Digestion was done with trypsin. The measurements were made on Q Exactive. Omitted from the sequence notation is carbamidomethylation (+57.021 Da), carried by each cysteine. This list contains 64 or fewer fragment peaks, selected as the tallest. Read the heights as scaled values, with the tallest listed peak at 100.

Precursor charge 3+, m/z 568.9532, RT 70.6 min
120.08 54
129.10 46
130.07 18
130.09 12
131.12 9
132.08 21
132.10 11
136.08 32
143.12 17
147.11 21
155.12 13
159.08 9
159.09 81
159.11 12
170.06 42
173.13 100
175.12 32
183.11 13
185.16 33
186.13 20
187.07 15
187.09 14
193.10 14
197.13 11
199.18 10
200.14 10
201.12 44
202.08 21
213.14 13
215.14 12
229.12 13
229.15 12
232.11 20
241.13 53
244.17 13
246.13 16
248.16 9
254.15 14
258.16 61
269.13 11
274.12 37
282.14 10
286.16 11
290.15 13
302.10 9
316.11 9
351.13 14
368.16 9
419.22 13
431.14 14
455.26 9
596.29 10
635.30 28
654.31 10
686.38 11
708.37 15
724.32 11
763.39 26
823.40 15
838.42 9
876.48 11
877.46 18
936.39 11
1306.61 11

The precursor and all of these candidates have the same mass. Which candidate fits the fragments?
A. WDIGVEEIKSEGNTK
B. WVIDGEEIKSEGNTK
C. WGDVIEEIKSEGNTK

Candidate B.

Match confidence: confident, 99%
Fragment ions:
159.09 → imm(W)
258.16 → a2
129.10 → y1-18
635.30 → y6
763.39 → y7
147.11 → y1
431.14 → int(DGEE)
419.22 → y4
130.09 → y1-17
876.48 → y8
286.16 → b2
1306.61 → y12
596.29 → y11^2
248.16 → y2
302.10 → int(DGE)
316.11 → int(GEE)